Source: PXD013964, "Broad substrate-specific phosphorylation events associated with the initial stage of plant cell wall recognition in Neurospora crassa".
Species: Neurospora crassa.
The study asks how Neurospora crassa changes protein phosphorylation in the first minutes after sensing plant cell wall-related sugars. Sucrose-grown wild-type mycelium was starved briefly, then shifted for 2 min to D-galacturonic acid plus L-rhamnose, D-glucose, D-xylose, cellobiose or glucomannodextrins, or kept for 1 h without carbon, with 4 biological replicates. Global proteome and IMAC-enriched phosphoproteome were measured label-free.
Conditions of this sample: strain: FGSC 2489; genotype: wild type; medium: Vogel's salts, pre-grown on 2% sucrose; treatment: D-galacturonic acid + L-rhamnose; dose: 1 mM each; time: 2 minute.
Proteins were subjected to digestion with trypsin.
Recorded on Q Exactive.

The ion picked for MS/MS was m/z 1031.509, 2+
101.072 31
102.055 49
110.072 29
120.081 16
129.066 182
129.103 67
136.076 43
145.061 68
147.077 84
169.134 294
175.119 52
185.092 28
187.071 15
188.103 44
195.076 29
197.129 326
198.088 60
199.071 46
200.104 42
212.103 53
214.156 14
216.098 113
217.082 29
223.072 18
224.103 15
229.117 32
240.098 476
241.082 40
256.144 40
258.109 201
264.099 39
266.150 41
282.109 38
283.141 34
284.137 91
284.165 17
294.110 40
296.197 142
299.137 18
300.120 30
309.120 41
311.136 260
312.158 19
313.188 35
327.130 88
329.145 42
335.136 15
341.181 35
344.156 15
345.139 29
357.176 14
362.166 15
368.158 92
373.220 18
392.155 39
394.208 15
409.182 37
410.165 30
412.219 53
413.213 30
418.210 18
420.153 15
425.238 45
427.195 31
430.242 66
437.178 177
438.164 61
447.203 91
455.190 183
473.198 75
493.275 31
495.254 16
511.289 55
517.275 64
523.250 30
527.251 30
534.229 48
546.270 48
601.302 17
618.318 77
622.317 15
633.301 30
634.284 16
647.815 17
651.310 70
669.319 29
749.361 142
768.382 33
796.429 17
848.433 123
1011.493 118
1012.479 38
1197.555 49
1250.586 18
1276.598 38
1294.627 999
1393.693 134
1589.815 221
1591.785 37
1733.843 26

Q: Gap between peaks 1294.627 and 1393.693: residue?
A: Measured gap 99.066 versus residue mass 99.068: a match to valine (V).

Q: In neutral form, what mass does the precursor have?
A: Mass (neutral) 2061.003 Da, computed as (m/z − 1.00728) × 2.

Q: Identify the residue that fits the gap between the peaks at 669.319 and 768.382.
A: Measured gap 99.063 versus residue mass 99.068: a match to valine (V).

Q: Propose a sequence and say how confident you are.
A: EQAGSPVVPWYVMTSGPTR (prob. 0.99)

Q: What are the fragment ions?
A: immonium Q 101.072, a1 102.055, internal-AG 129.066, immonium Y 136.076, internal-GS 145.061, internal-PV-CO 169.134, y1 175.119, internal-SP 185.092, internal-PV 197.129, internal-AGS-H2O 198.088, internal-QA 200.104, internal-AGS 216.098, b2-H2O 240.098, b2-NH3 241.082, internal-PW-CO 256.144, b2 258.109, internal-PW 284.137, internal-PVV 296.197, b3-H2O 311.136, b3 329.145, internal-GSPV 341.181, internal-QAGS 344.156, b4-H2O 368.158, y3 373.220, y4-NH3 413.213, y4 430.242, internal-PWY 447.203, b5-H2O 455.190, b5 473.198, y5 517.275, internal-VPWY 546.270, y6-NH3 601.302, y6 618.318, y11(2+) 647.815, b7-H2O 651.310, b7 669.319, y7 749.361, b8 768.382, y8 848.433, y9 1011.493, y11 1294.627, y12 1393.693, y14 1589.815